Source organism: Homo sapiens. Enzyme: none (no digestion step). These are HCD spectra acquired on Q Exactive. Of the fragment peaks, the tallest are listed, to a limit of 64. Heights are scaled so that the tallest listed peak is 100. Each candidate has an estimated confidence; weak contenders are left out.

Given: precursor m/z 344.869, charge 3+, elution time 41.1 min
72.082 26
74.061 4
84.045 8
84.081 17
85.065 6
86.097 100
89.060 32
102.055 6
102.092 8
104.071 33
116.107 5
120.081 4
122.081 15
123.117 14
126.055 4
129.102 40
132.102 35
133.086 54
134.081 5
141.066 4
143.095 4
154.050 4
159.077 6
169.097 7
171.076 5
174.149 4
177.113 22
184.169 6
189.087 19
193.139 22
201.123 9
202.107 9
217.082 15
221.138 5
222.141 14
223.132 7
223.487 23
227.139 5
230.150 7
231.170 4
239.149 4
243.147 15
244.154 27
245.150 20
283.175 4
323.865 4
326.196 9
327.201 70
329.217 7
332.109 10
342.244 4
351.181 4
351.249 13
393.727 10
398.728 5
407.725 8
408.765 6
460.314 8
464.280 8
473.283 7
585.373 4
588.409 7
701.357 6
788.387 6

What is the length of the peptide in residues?
The peptide is 9 residues long.

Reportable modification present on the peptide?
No, none.

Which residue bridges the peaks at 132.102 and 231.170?
Subtraction gives 99.068, which matches the residue mass of valine (V) (99.068).

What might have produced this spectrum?
1. SEDLKTKVL, 0.99

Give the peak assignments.
132.10,y1 +L
231.17,y2 +V
460.31,y4 +TK
588.41,y5 +K
351.25,y6^2 +L
408.77,y7^2 +D
473.28,y8^2 +E
217.08,b2 +SE
332.11,b3 +D
464.28,y8-H2O^2
189.09,a2
329.22,internal-TKV
72.08,V immonium
74.06,T immonium
84.05,E-H2O immonium
84.08,K-NH3 immonium
86.10,L/I immonium
102.06,E immonium

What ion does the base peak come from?
m/z 86.097 is identified as L/I immonium, representing the immonium ion of leucine or isoleucine.

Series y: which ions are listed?
y1, y2, y4, y5, y6, y7 and y8.